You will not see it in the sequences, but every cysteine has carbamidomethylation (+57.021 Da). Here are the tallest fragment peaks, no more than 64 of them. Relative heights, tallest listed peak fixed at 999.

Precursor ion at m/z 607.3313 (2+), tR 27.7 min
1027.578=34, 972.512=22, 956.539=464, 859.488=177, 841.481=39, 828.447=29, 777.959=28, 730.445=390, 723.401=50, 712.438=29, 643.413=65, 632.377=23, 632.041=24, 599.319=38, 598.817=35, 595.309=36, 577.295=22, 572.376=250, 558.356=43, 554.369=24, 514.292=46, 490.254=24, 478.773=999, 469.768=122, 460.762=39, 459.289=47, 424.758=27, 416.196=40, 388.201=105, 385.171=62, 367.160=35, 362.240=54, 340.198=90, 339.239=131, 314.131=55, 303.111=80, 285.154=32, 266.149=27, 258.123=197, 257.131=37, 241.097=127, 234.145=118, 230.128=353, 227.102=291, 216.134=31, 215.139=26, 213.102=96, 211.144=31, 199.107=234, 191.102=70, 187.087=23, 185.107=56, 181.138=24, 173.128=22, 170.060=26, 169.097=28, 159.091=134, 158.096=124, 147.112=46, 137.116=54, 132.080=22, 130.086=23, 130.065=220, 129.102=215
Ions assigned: y1 147.112, y2 234.145, y3 362.240, y5 572.376, y6 643.413, y7 730.445, y8 859.488, y9 956.539, y9²⁺ 478.773, y10 1027.578, y10²⁺ 514.292, b2 258.123, y1-H2O 129.102, y1-NH3 130.086, y2-H2O 216.134, y5-H2O 554.369, y7-H2O 712.438, y8-H2O 841.481, y9-H2O²⁺ 469.768, a2 230.128, prec-NH3²⁺ 598.817, internal AP 169.097, internal PE-CO 199.107, internal PL 211.144, internal PE 227.102, internal PLK 339.239, internal APES 385.171, internal PESAPL 595.309, W immonium 159.091, prec-NH3²⁺ 13C 599.319
Match: WAPESAPLKSK
Confidence: secure, 99%
Calculated mass: 1212.6503 Da
Bond coverage: 9 of 10
Measured neutral mass: 1212.648 Da

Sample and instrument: In terms of species, the sample is from Homo sapiens. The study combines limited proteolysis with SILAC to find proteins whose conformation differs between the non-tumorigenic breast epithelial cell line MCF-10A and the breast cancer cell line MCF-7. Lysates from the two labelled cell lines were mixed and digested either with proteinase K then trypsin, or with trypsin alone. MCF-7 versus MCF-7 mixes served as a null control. Precursors were fragmented using HCD.